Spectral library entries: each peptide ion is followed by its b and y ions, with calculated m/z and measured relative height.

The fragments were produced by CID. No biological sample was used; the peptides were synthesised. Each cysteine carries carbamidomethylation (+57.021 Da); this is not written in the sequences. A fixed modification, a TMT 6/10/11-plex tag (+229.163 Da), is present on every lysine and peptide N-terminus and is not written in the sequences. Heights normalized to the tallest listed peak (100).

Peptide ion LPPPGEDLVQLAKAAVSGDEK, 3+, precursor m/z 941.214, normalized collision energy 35
343.254: I = 10 b1
376.276: I = 2 y1
505.318: I = 9 y2
677.367: I = 2 y4
681.903: I = 1 y9(2+)
717.422: I = 2 y10(2+)
764.399: I = 6 y5
773.964: I = 3 y11(2+)
837.993: I = 2 y12(2+)
863.467: I = 3 y6
887.527: I = 2 y13(2+)
909.050: I = 5 b13(2+)
944.069: I = 2 y14(2+)
980.088: I = 3 b15(2+)
1001.583: I = 2 y15(2+)
1005.541: I = 4 y8
1029.622: I = 4 b16(2+)
1073.138: I = 2 b17(2+)
1143.141: I = 13 y18(2+)
1159.162: I = 10 b19(2+)
1191.668: I = 8 y19(2+)
1223.683: I = 2 b20(2+)
1240.194: I = 100 y20(2+)
1362.799: I = 1 y9
1433.836: I = 1 y10

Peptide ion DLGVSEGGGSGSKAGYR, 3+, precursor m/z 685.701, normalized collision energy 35
345.197: I = 29 b1
395.204: I = 3 y3
412.253: I = 3 y5(2+)
455.769: I = 3 y6(2+)
458.281: I = 11 b2
466.241: I = 5 y4
484.280: I = 7 y7(2+)
515.303: I = 18 b3
527.796: I = 4 y8(2+)
556.307: I = 7 y9(2+)
584.817: I = 8 y10(2+)
613.328: I = 100 y11(2+)
614.371: I = 33 b4
677.849: I = 3 y12(2+)
701.403: I = 12 b5
721.365: I = 26 y13(2+)
770.899: I = 11 y14(2+)
795.430: I = 19 b13(2+)
799.410: I = 40 y15(2+)
830.446: I = 38 b6
855.952: I = 73 y16(2+)
859.460: I = 16 b15(2+)
887.467: I = 7 b7
910.531: I = 1 y6
940.991: I = 38 b16(2+)
944.489: I = 7 b8
967.552: I = 3 y7
1001.510: I = 3 b9
1054.584: I = 1 y8
1088.542: I = 1 b10
1168.627: I = 1 y10
1225.649: I = 3 y11
1441.723: I = 3 y13

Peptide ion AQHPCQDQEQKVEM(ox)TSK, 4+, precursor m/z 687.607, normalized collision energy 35
376.276: I = 4 y1
412.208: I = 5 b5(2+)
429.266: I = 7 b2
463.308: I = 5 y2
476.237: I = 3 b6(2+)
533.750: I = 16 b7(2+)
561.311: I = 1 y10(3+)
564.355: I = 7 y3
566.325: I = 62 b3
597.780: I = 7 b8(2+)
599.654: I = 3 y11(3+)
603.642: I = 10 b11(3+)
636.665: I = 16 b12(3+)
642.340: I = 3 y12(3+)
648.883: I = 7 y7(2+)
662.301: I = 11 b9(2+)
663.378: I = 7 b4
679.679: I = 5 b13(3+)
711.391: I = 5 y4
712.913: I = 10 y8(2+)
726.330: I = 3 b10(2+)
728.034: I = 100 y14(3+)
762.373: I = 3 b15(3+)
777.434: I = 7 y9(2+)
840.433: I = 8 y5
841.463: I = 15 y10(2+)
898.977: I = 8 y11(2+)
939.502: I = 3 y6
954.494: I = 4 b12(2+)
963.006: I = 7 y12(2+)
1043.021: I = 3 y13(2+)
1092.533: I = 1 b14(2+)

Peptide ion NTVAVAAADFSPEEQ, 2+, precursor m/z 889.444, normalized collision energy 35
276.119: I = 3 y2
344.213: I = 3 b1
445.261: I = 7 b2
502.214: I = 71 y4
544.329: I = 25 b3
589.246: I = 83 y5
615.366: I = 20 b4
714.435: I = 59 b5
736.315: I = 32 y6
785.472: I = 44 b6
851.342: I = 71 y7
856.509: I = 71 b7
922.379: I = 41 y8
927.546: I = 85 b8
993.416: I = 34 y9
1042.573: I = 31 b9
1064.453: I = 47 y10
1163.521: I = 17 y11
1189.641: I = 100 b10
1234.559: I = 31 y12
1276.673: I = 95 b11
1502.769: I = 5 b13
1631.811: I = 5 b14

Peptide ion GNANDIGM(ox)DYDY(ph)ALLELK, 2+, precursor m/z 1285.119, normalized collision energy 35
376.276: I = 24 y1
401.235: I = 6 b2
472.272: I = 8 b3
489.360: I = 34 y2
586.315: I = 14 b4
618.402: I = 28 y3
701.342: I = 100 b5
731.486: I = 20 y4
776.381: I = 3 y10(2+)
814.426: I = 41 b6
844.570: I = 26 y5
849.899: I = 6 y11(2+)
871.447: I = 18 b7
878.409: I = 5 y12(2+)
915.608: I = 13 y6
934.951: I = 14 y13(2+)
992.465: I = 8 y14(2+)
1018.482: I = 19 b8
1049.486: I = 9 y15(2+)
1085.005: I = 7 y16(2+)
1133.509: I = 50 b9
1158.637: I = 69 y7
1273.664: I = 7 y8
1296.573: I = 8 b10
1411.600: I = 36 b11
1436.728: I = 77 y9
1551.755: I = 18 y10
1654.629: I = 8 b12
1698.790: I = 8 y11
1725.667: I = 10 b13
1755.811: I = 25 y12
1838.751: I = 14 b14
1868.895: I = 32 y13
1951.835: I = 11 b15
1983.922: I = 4 y14

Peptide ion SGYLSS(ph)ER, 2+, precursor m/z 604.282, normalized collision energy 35
175.119: I = 14 y1
304.162: I = 100 y2
317.202: I = 6 b1
374.224: I = 3 b2
417.673: I = 6 y6(2+)
446.184: I = 6 y7(2+)
471.160: I = 6 y3
537.287: I = 17 b3
558.192: I = 16 y4
650.371: I = 25 b4
671.276: I = 5 y5
737.403: I = 13 b5
834.339: I = 4 y6
891.361: I = 4 y7
904.401: I = 5 b6
1033.444: I = 11 b7

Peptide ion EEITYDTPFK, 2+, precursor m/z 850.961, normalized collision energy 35
359.213: I = 13 b1
376.276: I = 10 y1
488.255: I = 28 b2
523.344: I = 3 y2
601.339: I = 18 b3
620.397: I = 33 y3
702.387: I = 13 b4
721.445: I = 100 y4
836.472: I = 8 y5
865.450: I = 6 b5
980.477: I = 73 b6
999.535: I = 7 y6
1081.525: I = 9 b7
1100.583: I = 10 y7
1213.667: I = 8 y8
1325.646: I = 3 b9

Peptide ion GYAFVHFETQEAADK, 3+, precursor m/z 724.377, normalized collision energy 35
376.276: I = 50 y1
450.255: I = 2 b2
452.748: I = 49 b6(2+)
491.303: I = 43 y2
521.292: I = 4 b3
526.282: I = 25 b7(2+)
562.340: I = 71 y3
590.803: I = 100 b8(2+)
633.377: I = 87 y4
634.322: I = 19 y9(2+)
641.327: I = 34 b9(2+)
668.361: I = 19 b4
702.852: I = 22 y10(2+)
705.356: I = 36 b10(2+)
752.386: I = 2 y11(2+)
762.419: I = 52 y5
767.429: I = 63 b5
769.878: I = 85 b11(2+)
805.396: I = 65 b12(2+)
840.915: I = 32 b13(2+)
861.438: I = 2 y13(2+)
890.478: I = 26 y6
898.428: I = 55 b14(2+)
904.488: I = 27 b6
942.970: I = 1 y14(2+)
991.526: I = 37 y7
1051.556: I = 5 b7
1120.568: I = 21 y8
1180.599: I = 5 b8
1267.637: I = 12 y9
1281.646: I = 2 b9